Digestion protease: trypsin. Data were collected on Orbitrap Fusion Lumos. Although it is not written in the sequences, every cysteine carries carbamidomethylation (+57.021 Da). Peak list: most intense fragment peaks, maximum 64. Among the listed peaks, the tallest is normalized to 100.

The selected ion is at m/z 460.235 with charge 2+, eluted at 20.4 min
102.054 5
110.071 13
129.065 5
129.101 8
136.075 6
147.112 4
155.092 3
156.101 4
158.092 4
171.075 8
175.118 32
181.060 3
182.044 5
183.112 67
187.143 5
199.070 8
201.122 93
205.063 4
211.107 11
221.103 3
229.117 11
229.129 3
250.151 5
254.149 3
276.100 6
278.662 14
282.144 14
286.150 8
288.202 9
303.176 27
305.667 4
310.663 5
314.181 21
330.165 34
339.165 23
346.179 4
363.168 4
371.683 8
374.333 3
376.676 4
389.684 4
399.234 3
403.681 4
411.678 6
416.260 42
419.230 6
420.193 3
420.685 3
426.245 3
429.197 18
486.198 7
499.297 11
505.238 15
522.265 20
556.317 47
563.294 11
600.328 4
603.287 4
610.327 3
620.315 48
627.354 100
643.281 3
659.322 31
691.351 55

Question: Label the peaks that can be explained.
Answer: 175.12 -> y1 | 303.18 -> y2 | 416.26 -> y3 | 563.29 -> y4 | 620.32 -> y5 | 310.66 -> y5^2 | 691.35 -> y6 | 346.18 -> y6^2 | 229.12 -> b2 | 158.09 -> y1-NH3 | 286.15 -> y2-NH3 | 399.23 -> y3-NH3 | 499.30 -> y4-CH4SO | 556.32 -> y5-CH4SO | 603.29 -> y5-NH3 | 278.66 -> y5-CH4SO^2 | 627.35 -> y6-CH4SO | 314.18 -> y6-CH4SO^2 | 211.11 -> b2-H2O | 282.14 -> b3-H2O | 339.17 -> b4-H2O | 486.20 -> b5-H2O | 102.05 -> a1 | 201.12 -> a2 | 129.07 -> AG internal | 205.06 -> GM(ox) internal | 276.10 -> AGM(ox) internal

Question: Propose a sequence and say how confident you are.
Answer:
1. EVAGM(ox)IQR - 99%

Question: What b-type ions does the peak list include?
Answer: b2.

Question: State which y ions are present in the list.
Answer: y1, y2, y3, y4, y5 and y6.

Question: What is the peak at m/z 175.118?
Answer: The peak at m/z 175.118 is y1: the last residue (R), charge 1+.

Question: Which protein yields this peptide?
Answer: Transcription-repair-coupling factor (mfd, A5FKM8), residues 785 to 792.